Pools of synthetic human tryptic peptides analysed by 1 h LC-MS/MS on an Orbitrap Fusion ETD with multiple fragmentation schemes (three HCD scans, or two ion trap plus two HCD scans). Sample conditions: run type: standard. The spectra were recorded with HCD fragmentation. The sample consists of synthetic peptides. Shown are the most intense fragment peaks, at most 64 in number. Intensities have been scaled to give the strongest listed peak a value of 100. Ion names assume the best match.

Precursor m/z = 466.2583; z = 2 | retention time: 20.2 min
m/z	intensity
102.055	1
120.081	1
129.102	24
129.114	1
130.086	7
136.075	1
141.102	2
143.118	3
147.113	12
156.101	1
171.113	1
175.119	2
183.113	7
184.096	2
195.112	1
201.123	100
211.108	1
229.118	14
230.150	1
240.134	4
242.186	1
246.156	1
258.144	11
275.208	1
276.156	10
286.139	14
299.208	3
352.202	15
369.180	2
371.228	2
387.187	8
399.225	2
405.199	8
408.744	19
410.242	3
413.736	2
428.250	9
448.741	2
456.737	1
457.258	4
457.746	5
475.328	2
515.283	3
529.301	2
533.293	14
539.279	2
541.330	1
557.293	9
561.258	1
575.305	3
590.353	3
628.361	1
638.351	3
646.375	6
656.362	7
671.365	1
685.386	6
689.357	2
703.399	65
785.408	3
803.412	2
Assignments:
y1	147.113
y2	276.156
y3	405.199
y4	533.293
y5	646.375
y6	703.399
y6(2+)	352.202
y7(2+)	408.744
b2	229.118
b3	286.139
b4	399.225
b6	656.362
b7	785.408
y1-H2O	129.102
y1-NH3	130.086
y3-H2O	387.187
y4-H2O	515.283
y5-H2O	628.361
y6-H2O	685.386
b2-H2O	211.108
b6-H2O	638.351
a2	201.123
a3	258.144
a4	371.228
parent-NH3(2+)	457.746
int LG-CO	143.118
int LG	171.113
int LK	242.186
int GLK	299.208
int GLKE	428.250
immonium E	102.055
Interpretation: DLGLKEEK
P(correct): 0.99
Competing matches: none
Molecular formula: C40H70N10O15; Theoretical neutral mass: 930.5022 Da; Intensity explained: 85%; Backbone bonds with an ion: 7 of 7; Precursor neutral mass: 930.502 Da; Residues the ladder does not order: none